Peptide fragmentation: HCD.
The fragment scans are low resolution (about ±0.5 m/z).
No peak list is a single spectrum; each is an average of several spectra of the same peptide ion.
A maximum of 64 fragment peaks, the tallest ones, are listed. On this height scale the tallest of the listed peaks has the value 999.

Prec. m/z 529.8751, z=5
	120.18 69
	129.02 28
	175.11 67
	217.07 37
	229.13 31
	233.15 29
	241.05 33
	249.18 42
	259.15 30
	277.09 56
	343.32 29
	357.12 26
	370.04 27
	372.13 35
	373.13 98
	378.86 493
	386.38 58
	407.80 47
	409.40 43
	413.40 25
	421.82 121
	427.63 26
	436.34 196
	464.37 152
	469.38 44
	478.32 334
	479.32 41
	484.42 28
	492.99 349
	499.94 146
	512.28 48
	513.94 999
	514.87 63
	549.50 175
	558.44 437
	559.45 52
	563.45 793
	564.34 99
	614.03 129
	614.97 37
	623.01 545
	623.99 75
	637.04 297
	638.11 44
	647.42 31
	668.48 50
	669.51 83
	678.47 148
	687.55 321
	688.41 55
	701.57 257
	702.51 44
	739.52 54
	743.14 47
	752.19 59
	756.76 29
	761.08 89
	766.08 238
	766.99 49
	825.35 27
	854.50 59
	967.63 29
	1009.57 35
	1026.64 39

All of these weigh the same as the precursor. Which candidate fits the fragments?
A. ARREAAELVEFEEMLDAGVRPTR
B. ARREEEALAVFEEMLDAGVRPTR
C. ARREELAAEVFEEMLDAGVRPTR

B - ARREEEALAVFEEMLDAGVRPTR.

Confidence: very high
Matched peaks:
- imm. F, 120.18
- y1, 175.11
- y2-NH3, 259.15
- y3, 373.13
- y7++, 378.86
- b7++, 421.82
- y8++, 436.34
- b8++, 478.32
- y9++, 492.99
- y4-NH3, 512.28
- b9++, 513.94
- y10++ or y15-H2O+++, 558.44
- b10++, 563.45
- y11-H2O++, 614.03
- y11++, 623.01
- b11++, 637.04
- y12-H2O++, 678.47
- y12++, 687.55
- b12++, 701.57
- y13++, 761.08
- b13++, 766.08
- b7-NH3, 825.35
- b9, 1026.64